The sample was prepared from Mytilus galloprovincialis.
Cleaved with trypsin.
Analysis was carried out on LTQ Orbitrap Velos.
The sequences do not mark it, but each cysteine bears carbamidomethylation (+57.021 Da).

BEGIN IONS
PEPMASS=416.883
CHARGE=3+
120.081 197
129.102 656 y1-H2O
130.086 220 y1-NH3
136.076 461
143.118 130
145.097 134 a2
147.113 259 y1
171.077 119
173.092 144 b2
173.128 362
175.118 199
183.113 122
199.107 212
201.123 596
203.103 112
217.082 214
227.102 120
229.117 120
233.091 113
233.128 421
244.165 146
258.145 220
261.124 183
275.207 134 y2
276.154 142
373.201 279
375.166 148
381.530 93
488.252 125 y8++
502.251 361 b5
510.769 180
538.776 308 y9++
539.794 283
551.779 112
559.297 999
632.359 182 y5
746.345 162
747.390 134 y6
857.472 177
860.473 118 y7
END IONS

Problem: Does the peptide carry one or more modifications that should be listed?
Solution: No modification to report.

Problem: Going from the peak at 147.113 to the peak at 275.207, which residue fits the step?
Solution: The interval measures 128.094 and matches lysine (K), residue mass 128.095.

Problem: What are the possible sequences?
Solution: ATTDLDELDKK
Assignment confidence: secure
Lower-ranked matches: none close

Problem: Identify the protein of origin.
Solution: Nucleobindin (MGAL_10B026134, A0A8B6D388), residues 161 to 171 (not unique: other genes encoding it, 1).

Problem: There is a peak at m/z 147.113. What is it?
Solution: It is y1 at m/z 147.113: the last residue (K), charge 1+.

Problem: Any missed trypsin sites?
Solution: 1 missed, following K10.